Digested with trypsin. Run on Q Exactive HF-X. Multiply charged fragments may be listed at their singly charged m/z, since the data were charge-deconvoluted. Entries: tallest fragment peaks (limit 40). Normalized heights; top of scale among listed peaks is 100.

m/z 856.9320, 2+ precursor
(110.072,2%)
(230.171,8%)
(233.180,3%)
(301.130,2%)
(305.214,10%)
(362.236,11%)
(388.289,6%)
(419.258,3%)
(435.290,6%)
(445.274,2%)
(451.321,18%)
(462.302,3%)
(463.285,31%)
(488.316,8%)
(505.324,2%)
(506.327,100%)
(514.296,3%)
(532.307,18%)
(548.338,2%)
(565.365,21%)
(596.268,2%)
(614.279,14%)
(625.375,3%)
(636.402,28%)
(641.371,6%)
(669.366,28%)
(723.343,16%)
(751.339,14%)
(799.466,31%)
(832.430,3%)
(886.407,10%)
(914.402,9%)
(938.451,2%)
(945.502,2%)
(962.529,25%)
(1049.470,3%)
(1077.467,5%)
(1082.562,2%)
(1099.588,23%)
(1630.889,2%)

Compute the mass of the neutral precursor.
It comes to 1711.849 Da, via (m/z − 1.00728) × 2.

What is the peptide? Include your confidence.
(+304.21)-GTC(+47.98)HYYANK(+304.21)
P(correct): 0.90

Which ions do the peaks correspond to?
{"y1": 451.321, "y2": 565.365, "y3": 636.402, "y4": 799.466, "y5": 962.529, "y6": 1099.588, "b1": 362.236, "b2": 463.285, "b3": 614.279, "b4": 751.339, "b5": 914.402, "b6": 1077.467, "y2-NH3": 548.338, "y5-NH3": 945.502, "y6-NH3": 1082.562, "b2-H2O": 445.274, "b3-H2O": 596.268, "a2": 435.290, "a4": 723.343, "a5": 886.407, "a6": 1049.470, "int. HY": 301.130, "immonium H": 110.072, "tag ion": 305.214}

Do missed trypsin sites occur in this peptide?
The peptide contains none.

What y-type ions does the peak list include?
y1, y2, y3, y4, y5 and y6.

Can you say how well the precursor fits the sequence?
The mass error is +0.6 ppm, as the calculated m/z is 856.9315.

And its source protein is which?
Collagen alpha-2(IV) chain (COL4A2, P08572), residues 1663 to 1671.